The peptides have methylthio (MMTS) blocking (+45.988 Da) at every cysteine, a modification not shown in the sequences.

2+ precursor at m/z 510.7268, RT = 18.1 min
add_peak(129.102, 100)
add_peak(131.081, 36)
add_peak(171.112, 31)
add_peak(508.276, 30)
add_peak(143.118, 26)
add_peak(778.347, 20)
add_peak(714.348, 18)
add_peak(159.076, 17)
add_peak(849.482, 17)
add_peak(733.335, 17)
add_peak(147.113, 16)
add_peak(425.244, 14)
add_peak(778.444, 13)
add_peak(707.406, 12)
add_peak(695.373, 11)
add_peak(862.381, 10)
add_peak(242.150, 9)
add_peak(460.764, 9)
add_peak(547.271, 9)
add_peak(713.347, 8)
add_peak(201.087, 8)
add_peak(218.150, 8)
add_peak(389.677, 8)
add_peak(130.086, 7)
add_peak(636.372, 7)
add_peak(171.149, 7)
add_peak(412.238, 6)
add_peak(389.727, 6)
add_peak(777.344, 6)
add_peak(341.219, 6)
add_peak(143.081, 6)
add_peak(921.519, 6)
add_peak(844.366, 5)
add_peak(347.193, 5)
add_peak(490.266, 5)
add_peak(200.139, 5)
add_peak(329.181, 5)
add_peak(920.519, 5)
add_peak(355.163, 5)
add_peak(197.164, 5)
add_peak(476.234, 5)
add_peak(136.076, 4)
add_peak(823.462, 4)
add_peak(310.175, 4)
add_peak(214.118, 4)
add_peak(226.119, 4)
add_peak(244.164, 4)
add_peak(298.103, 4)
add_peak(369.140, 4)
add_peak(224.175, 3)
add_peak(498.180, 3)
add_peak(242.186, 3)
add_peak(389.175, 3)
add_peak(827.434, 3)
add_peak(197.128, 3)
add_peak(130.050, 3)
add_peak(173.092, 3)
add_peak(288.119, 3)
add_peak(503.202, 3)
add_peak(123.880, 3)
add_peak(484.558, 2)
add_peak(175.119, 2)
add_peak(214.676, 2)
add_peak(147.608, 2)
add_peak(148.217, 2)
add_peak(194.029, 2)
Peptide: SAEGEAEEAK 99%
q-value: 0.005; Observed mass: 1019.439 Da; Order not fixed by the main ion series: S1-A2, G4-E5
Fragment assignments:
* 129.102 = y1-H2O
* 130.086 = y1-NH3
* 131.081 = a2
* 147.113 = y1
* 159.076 = b2
* 200.139 = y2-H2O
* 218.150 = y2
* 288.119 = b3
* 329.181 = y3-H2O
* 347.193 = y3
* 476.234 = y4
* 547.271 = y5
* 733.335 = y7
* 844.366 = y8-H2O
* 862.381 = y8

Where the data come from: Material from Marchantia polymorpha was analysed. The protease here was trypsin. Fragment spectra were generated by HCD and measured on Orbitrap Exploris 480.